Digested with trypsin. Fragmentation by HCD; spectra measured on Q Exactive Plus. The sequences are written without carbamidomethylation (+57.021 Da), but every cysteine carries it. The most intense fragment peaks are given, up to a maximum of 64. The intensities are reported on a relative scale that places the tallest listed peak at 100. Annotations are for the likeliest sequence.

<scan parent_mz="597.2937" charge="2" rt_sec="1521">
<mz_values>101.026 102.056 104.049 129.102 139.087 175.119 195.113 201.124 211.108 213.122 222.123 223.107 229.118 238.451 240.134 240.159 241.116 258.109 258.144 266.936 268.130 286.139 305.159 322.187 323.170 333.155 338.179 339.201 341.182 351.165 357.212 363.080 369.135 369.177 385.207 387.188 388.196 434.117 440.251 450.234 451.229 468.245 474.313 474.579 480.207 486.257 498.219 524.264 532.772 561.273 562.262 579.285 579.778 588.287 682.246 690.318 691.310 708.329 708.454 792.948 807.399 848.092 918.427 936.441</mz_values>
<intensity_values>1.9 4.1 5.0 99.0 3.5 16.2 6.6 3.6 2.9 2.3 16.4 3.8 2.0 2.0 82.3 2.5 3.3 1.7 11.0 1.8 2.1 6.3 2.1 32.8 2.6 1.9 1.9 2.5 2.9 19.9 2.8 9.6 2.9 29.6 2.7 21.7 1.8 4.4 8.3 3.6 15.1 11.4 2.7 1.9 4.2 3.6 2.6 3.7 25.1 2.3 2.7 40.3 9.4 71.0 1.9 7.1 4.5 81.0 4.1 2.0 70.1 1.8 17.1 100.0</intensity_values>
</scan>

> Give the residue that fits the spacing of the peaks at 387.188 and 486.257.
They sit 99.069 apart, and that matches valine (V) (residue mass 99.068).

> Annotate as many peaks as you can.
175.119 (y1), 322.187 (y2), 451.229 (y3), 579.285 (y4), 708.329 (y5), 807.399 (y6), 936.441 (y7), 532.772 (y8^2), 258.144 (b2), 387.188 (b3), 486.257 (b4), 305.159 (y2-17), 561.273 (y4-18), 562.262 (y4-17), 690.318 (y5-18), 691.310 (y5-17), 918.427 (y7-18), 524.264 (y8-17^2), 240.134 (b2-18), 241.116 (b2-17), 369.177 (b3-18), 468.245 (b4-18), 102.056 (a1), 588.287 (p-18^2), 201.124 (internal EV-28), 211.108 (internal EV-18), 229.118 (internal EV), 258.109 (internal EQ), 339.201 (internal KEV-18), 357.212 (internal KEV)

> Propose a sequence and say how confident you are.
EKEVEQEFR
Reliability: 99%
Other possibilities: none in contention